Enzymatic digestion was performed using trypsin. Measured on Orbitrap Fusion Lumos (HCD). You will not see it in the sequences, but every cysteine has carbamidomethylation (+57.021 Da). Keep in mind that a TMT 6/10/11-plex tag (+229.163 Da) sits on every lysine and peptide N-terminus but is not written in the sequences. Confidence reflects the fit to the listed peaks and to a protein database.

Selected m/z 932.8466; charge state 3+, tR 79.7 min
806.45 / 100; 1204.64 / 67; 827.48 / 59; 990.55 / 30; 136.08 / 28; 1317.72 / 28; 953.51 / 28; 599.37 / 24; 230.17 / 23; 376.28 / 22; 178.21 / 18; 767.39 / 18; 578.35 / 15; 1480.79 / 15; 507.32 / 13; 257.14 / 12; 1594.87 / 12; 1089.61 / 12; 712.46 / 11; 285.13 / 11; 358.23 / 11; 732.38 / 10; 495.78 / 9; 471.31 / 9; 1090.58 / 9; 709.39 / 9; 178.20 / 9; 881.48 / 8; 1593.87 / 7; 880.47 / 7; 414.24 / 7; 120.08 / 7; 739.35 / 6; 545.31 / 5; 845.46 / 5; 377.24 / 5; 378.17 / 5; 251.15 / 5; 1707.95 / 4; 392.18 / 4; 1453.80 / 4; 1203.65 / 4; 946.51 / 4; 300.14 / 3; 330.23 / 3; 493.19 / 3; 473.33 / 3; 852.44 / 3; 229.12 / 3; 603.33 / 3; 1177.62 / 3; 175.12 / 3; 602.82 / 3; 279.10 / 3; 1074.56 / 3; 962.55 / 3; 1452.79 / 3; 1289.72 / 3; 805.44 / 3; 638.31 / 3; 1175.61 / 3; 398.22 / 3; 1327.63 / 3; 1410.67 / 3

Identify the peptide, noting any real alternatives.
QLQLDYVDLYLIHFPMAMK, probability 0.99

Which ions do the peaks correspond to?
[(120.08, "imm F"), (136.08, "imm Y"), (229.12, "internal LD"), (230.17, "cleaved tag"), (251.15, "internal IH"), (257.14, "internal HF-CO"), (279.10, "internal DY"), (285.13, "internal HF"), (300.14, "internal PMA"), (330.23, "a1"), (358.23, "b1"), (376.28, "y1"), (378.17, "internal DYV"), (392.18, "internal LDY"), (398.22, "internal IHF"), (471.31, "b2"), (493.19, "internal DYVD"), (507.32, "y2"), (578.35, "y3"), (599.37, "b3"), (709.39, "y4"), (712.46, "b4"), (806.45, "y5"), (827.48, "b5"), (845.46, "y12-H2O++"), (953.51, "y6"), (962.55, "a6"), (990.55, "b6"), (1089.61, "b7"), (1090.58, "y7"), (1203.65, "y8"), (1204.64, "b8"), (1289.72, "a9"), (1317.72, "b9"), (1452.79, "a10"), (1453.80, "a10 isotope"), (1480.79, "b10"), (1593.87, "b11"), (1594.87, "b11 isotope")]

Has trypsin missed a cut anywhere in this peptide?
Missed sites: 0.

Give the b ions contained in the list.
b1, b2, b3, b4, b5, b6, b7, b8, b9, b10 and b11.

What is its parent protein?
Estradiol 17 beta-dehydrogenase 5 (Akr1c6, P70694), residues 105 to 123.

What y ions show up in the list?
y1, y2, y3, y4, y5, y6, y7 and y8.